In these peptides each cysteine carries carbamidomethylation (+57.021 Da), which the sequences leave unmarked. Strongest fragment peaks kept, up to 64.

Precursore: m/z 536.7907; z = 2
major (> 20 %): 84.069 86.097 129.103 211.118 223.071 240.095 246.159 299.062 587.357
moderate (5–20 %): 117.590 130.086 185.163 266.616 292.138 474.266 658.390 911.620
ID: QQASAIIDAR
Confidence in the match: 0.90
Elemental formula: C44H77N15O16
Calculated monoisotopic mass: 1071.5673 Da
Precursor mass error: -0.4 ppm
Bonds covered: 4 of 9
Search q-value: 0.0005
Peak labels: 86.10 Imm-L/I | 240.10 b2-NH3 | 246.16 y2 | 474.27 y4 | 587.36 y5 | 658.39 y6

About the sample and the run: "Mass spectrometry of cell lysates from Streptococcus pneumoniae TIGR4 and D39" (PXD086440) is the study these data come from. Organisms in this study: Streptococcus pneumoniae TIGR4 and Streptococcus pneumoniae D39. Protease: trypsin. Source instrument: Q Exactive HF.